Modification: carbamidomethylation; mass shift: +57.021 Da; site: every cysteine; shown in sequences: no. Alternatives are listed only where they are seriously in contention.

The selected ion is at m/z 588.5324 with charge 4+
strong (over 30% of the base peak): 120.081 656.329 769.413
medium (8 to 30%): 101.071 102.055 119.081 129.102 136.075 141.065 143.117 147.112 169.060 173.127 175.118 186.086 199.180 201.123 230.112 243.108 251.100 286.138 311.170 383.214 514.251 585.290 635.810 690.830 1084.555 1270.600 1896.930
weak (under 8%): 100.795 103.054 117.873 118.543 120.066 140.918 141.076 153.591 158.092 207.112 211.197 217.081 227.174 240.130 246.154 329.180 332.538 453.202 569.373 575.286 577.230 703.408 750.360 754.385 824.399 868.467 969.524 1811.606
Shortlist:
1. ANGLDYAFTQGEDTVLAAMAHR, probability 99%
Molecular formula: C101H155N29O34S | Theoretical neutral mass: 2350.1012 Da | Error: -0.3 ppm | Cleavages seen: 13 of 21 | From protein: Light-independent protochlorophyllide reductase subunit N (chlN, P26156) | Residues: 136-157
Fragment matches: Imm-F (120.08); y6 (656.33); y7 (769.41); y5 (585.29); y1 (175.12); int(TV-28) (173.13); int(TV) (201.12); b2 (186.09); Imm-Y (136.08); y4 (514.25); y3 (383.21); y12^2 (635.81); int(TQ) (230.11); y13-18^2 (690.83); Imm-Q (101.07); Imm-E (102.06); int(GLD) (286.14); b2-17 (169.06); y12 (1270.60); b3 (243.11); y10 (1084.56); y8 (868.47); y14^2 (750.36); y9 (969.52); b5-18 (453.20); int(DT) (217.08); a2 (158.09)

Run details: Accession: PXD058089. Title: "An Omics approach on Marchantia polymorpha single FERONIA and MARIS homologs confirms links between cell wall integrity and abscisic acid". The biological source of the sample is Marchantia polymorpha. Sample details: run type: fraction series; material: thallus with rhizoids; pooled conditions: Tak-1, Tak-2, Mpfer-1, Mpmri-1; extract: strong cation exchange fractionation; fraction: SCX fraction 8. The digest was prepared with trypsin. Instrument: Q Exactive Plus (fragmentation by HCD).